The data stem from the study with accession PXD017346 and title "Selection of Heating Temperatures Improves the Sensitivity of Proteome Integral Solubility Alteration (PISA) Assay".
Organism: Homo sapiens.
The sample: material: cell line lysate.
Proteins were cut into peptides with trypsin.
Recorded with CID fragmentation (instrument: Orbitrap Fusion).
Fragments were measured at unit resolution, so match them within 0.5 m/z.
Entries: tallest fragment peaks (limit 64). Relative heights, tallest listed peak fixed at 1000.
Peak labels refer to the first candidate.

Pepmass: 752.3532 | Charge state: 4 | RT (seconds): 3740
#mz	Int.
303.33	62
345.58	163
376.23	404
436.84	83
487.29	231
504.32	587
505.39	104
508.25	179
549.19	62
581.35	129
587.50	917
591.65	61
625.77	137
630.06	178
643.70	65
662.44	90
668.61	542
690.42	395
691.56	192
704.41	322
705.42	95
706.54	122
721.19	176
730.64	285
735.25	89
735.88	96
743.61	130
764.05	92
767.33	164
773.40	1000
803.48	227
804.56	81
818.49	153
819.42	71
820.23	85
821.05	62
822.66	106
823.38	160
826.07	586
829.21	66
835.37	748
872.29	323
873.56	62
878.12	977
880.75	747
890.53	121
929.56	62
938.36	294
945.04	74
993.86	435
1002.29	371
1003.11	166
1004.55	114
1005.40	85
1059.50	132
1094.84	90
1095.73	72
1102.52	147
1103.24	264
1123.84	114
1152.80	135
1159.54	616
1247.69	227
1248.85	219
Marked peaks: no ion series assigned
Top candidate: no confident match